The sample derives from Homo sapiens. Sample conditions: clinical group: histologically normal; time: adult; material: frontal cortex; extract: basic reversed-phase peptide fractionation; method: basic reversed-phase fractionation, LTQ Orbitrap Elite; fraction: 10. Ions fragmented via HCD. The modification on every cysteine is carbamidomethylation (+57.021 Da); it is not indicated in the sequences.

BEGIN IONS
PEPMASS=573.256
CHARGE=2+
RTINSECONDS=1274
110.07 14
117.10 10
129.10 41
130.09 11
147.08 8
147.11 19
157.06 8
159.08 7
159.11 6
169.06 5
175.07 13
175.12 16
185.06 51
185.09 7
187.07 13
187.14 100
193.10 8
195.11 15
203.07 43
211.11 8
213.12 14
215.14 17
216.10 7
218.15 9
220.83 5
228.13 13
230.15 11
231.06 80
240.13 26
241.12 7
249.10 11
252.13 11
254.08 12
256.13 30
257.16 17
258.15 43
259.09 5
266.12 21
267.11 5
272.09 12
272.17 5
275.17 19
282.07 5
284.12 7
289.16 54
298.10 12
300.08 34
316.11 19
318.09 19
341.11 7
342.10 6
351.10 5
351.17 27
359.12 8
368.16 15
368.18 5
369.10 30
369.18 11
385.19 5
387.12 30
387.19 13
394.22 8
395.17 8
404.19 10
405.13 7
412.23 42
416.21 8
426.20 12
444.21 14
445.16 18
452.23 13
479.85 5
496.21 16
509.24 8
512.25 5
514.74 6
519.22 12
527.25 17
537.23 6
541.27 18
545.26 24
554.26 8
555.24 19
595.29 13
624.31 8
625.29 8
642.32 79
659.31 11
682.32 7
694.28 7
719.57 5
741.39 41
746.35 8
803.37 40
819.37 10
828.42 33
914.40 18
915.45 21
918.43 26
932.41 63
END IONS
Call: DDSSVTEHQK (prob. 99%)
Bond coverage: 8 of 9; Organism: Homo sapiens; Observed mass: 1144.497 Da
Annotated peaks:
- y1, 147.11
- y2, 275.17
- y3, 412.23
- y4, 541.27
- y5, 642.32
- y6, 741.39
- y7, 828.42
- y8, 915.45
- b2, 231.06
- b3, 318.09
- b4, 405.13
- y1-H2O, 129.10
- y1-NH3, 130.09
- y2-H2O, 257.16
- y2-NH3, 258.15
- y3-H2O, 394.22
- y5-H2O, 624.31
- y5-NH3, 625.29
- b3-H2O, 300.08
- b4-H2O, 387.12
- a2, 203.07
- int(TEH), 368.16
- int(EHQ), 395.17
- int(TEHQ), 496.21
- H immonium, 110.07